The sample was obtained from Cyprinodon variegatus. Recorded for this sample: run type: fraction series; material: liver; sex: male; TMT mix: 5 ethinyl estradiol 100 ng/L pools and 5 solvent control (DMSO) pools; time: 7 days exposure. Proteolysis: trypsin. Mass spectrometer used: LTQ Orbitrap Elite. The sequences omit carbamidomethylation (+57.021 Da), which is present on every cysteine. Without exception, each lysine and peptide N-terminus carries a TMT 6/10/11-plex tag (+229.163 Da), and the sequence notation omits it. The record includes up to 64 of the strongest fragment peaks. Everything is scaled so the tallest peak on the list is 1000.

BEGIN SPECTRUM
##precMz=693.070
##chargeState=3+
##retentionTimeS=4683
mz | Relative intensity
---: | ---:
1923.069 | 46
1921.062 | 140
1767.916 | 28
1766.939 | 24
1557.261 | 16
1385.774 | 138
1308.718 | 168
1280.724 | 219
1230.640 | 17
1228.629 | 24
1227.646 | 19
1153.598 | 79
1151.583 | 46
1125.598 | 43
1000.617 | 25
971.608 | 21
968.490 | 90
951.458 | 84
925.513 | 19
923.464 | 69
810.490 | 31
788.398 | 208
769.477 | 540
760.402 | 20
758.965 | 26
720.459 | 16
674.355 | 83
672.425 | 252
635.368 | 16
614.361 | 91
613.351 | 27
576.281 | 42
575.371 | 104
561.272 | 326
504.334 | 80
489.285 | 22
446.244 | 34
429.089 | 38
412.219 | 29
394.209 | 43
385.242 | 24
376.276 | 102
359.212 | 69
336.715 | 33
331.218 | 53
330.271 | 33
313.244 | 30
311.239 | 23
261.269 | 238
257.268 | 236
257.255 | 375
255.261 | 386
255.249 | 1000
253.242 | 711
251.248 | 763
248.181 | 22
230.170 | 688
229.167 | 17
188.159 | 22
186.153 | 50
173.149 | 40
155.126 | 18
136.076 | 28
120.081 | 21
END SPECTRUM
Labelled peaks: y1 +K = 376.28, y2 +Q = 504.33, y3 +A = 575.37, y4 +P = 672.43, y4^2 = 336.72, y5 +P = 769.48, y5^2 = 385.24, y9^2 = 758.97, b1 +E = 359.21, b2 +S = 446.24, b3 +D = 561.27, b4 +I = 674.36, b5 +N = 788.40, b6 +Y = 951.46, b7 +K = 1308.72, a1 = 331.22, a5 = 760.40, a6 = 923.46, a7 = 1280.72, int(PPAQ) = 394.21, int(NYK) = 635.37, imm. Y = 136.08, intact tag = 230.17
Hits:
1) ESDINYKPPAQK | 99%
Monoisotopic mass: 2076.1824 Da
Intensity explained: 39%
Cleavages seen: 11 of 11
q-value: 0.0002
Protein: Rho GDP-dissociation inhibitor 1 (ARHGDIA, A0A3Q2D1W6)